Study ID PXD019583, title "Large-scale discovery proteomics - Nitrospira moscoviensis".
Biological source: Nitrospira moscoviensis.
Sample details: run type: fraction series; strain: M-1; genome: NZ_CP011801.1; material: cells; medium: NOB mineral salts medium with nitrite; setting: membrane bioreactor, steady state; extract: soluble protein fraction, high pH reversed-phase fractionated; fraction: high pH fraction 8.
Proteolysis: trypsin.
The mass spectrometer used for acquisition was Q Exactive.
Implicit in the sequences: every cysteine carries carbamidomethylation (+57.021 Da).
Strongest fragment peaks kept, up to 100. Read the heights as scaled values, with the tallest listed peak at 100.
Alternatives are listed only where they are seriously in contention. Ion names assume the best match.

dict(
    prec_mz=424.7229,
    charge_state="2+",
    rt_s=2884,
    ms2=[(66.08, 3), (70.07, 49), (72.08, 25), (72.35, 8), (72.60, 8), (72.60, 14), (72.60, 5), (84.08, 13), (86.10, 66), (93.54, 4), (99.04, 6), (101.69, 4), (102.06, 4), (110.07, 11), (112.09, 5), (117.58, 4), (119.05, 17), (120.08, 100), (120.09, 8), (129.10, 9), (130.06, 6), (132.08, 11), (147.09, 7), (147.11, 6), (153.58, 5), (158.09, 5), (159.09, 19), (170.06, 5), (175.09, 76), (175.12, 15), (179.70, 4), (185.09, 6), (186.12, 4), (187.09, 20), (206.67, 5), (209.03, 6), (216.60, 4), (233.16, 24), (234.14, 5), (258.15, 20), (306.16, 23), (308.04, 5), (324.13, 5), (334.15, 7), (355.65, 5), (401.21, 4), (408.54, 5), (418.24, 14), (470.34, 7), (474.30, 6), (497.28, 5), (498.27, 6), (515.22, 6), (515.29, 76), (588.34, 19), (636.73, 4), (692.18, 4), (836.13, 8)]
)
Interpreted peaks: 175.12 -> y1; 418.24 -> y4; 515.29 -> y5; 258.15 -> y5^2; 334.15 -> b2; 158.09 -> y1-NH3; 401.21 -> y4-NH3; 497.28 -> y5-H2O; 498.27 -> y5-NH3; 306.16 -> a2; 185.09 -> int PS; 70.07 -> immonium P; 72.08 -> immonium V; 112.09 -> immonium R-NH3; 120.08 -> immonium F; 159.09 -> immonium W
Putative IDs:
  FWPSVGR (confidence 0.85)
Modifications: none
Chemical formula: C41H57N11O9
Theoretical neutral mass: 847.4341 Da
Matched intensity: 46%
Bonds covered: 3 of 6
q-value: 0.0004
Protein match: Glycine dehydrogenase (decarboxylating) (gcvP, A0A0K2G6R6)
Residues: 934-940
Protein's organism: Nitrospira moscoviensis